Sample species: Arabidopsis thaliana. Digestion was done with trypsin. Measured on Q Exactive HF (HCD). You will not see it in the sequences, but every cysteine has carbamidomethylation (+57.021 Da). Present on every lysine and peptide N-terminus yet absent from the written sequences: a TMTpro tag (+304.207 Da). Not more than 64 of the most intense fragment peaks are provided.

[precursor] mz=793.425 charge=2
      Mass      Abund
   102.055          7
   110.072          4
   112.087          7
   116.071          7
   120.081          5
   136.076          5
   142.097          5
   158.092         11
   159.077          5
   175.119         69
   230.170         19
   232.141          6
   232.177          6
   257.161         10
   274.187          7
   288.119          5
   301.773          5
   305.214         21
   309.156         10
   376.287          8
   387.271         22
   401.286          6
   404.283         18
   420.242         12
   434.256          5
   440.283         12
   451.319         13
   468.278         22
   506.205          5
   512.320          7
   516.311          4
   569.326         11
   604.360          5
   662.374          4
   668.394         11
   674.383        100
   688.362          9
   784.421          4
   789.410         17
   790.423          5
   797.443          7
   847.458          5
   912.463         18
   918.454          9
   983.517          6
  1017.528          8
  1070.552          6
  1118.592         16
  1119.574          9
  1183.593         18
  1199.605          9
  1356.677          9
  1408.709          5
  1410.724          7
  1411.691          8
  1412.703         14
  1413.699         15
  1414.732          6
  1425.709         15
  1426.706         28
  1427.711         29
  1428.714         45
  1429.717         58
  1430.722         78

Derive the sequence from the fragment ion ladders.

Precursor: m/z 793.425; charge: 2+; neutral mass: 1584.835 Da.

With water plus a proton (19.018) as the starting point, the y ladder from the C-terminus reads:
y1 175.119: +156.101 = R
y2 274.187: +99.068 = V
y3 387.271: +113.084 = L/I
y4 516.311: +129.040 = E
y6 674.383: +158.072 = a gap (could be A + S, or G + T, in either order)
y7 789.410: +115.027 = D
y8 918.454: +129.044 = E
y9 1017.528: +99.074 = V
The last y ion falls 568.31 short of MH+, which corresponds to a gap (could be T + Y, after taking off the terminal +304.21, in either order)

b fragments, read from the N-terminus, starting with one proton (1.007):
b1 468.278: +467.271 = Y with the terminal +304.21
b2 569.326: +101.048 = T
b3 668.394: +99.068 = V
b4 797.443: +129.049 = E
b5 912.463: +115.020 = D

From these steps alone: YTVED<gap 158.072>ELVR. Mass does not tell L from I, so L stands for either.

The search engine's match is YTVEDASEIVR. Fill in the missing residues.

Gap 158.072 -> AS (158.069)
Peptide mass: 1584.832 Da (calculated).

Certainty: 0.99
Peak assignments: {"102.055": "imm(E)", "112.087": "imm(R-NH3)", "136.076": "imm(Y)", "158.092": "y1-NH3", "175.119": "y1", "257.161": "y2-NH3", "274.187": "y2", "288.119": "ASE internal", "305.214": "cleaved tag", "387.271": "y3", "440.283": "a1", "468.278": "b1", "516.311": "y4", "569.326": "b2", "668.394": "b3", "674.383": "y6", "784.421": "precursor-H2O^2+", "789.410": "y7", "797.443": "b4", "912.463": "b5", "918.454": "y8", "1017.528": "y9"}